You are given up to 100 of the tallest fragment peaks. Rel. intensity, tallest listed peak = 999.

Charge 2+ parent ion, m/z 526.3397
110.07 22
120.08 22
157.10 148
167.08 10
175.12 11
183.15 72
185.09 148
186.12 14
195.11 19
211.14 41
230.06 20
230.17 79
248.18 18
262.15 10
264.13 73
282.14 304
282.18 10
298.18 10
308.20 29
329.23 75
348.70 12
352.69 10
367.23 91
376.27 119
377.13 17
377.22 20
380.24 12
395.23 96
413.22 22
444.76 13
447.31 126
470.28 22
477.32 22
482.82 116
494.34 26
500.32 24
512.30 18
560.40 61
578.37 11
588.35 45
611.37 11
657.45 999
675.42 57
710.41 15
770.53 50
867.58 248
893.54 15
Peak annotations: y1 +K(+229.16) (376.27) | y2 +A (447.31) | y3 +L (560.40) | y4 +P (657.45) | y4(2+) (329.23) | y5 +I (770.53) | y6 +P (867.58) | y7(2+) +P (482.82) | b2 +SP (185.09) | b3 +P (282.14) | b4 +I (395.23) | b2-H2O (167.08) | b3-H2O (264.13) | b4-H2O (377.22) | a2 (157.10) | a4 (367.23) | PI-CO internal (183.15) | PP internal (195.11) | PI internal (211.14) | PLA internal (282.18) | PPI internal (308.20) | cleaved tag (230.17)
Suggested sequence: SPPIPLAK(+229.16)
Conf.: 99%
Runners-up: none
Modified residues: a TMT 6/10/11-plex tag on K8
Elemental formula: C47[13C]4H87N10[15N]O12
Monoisotopic mass: 1050.6640 Da
Intensity explained: 86%
Bond coverage: 7 of 7
Observed mass: 1050.665 Da

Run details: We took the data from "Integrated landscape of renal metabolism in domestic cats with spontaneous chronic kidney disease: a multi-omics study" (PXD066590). Source species: Felis catus. Digestion of the proteins employed trypsin. Data acquired on Orbitrap Fusion Lumos.